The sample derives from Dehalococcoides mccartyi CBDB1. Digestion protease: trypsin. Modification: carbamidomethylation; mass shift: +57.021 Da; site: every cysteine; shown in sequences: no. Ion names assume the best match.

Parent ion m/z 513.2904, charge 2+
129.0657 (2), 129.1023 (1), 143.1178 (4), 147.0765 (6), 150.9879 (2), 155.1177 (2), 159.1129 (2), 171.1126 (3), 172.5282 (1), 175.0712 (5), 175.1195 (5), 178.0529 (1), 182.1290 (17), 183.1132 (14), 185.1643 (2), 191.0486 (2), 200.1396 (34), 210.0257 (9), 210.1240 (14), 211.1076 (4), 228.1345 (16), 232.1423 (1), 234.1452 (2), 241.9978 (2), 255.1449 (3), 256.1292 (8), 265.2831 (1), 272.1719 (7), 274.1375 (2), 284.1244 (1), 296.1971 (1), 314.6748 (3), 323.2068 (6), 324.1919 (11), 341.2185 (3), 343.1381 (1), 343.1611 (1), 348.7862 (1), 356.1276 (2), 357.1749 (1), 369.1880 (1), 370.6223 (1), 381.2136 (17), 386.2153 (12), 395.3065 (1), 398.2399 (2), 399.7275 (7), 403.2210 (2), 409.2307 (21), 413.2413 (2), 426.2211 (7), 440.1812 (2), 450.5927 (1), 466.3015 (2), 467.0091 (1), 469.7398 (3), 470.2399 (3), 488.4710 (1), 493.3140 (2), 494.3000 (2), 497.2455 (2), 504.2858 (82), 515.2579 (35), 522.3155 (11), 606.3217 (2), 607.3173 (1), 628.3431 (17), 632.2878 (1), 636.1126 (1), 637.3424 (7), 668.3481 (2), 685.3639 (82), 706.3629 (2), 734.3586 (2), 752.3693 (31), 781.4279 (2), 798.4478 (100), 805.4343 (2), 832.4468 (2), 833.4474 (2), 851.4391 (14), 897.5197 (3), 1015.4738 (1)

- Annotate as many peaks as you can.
  int. LG-CO 143.12; int. LG 171.11; y1+ 175.12; a2+ 200.14; b2-H2O+ 210.12; b2-NH3+ 211.11; b2+ 228.13; y2-NH3+ 255.14; y2+ 272.17; y5++ 314.67; b3-H2O+ 323.21; b3-NH3+ 324.19; b3+ 341.22; int. LEN 357.17; y3-NH3+ 369.19; b4-NH3+ 381.21; y3+ 386.22; b4+ 398.24; y7++ 399.73; int. LGLE 413.24; b5-H2O+ 493.31; b5-NH3+ 494.30; y4-H2O+ 497.25; p-H2O++ 504.29; y4+ 515.26; y5+ 628.34; y6+ 685.36; y7-NH3+ 781.43; y7+ 798.45; b8-H2O+ 833.45; y8+ 897.52

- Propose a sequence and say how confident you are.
  QVLGLENPR 0.99

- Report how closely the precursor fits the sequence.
  Calculation gives m/z 513.2905, hence an error of -0.3 ppm.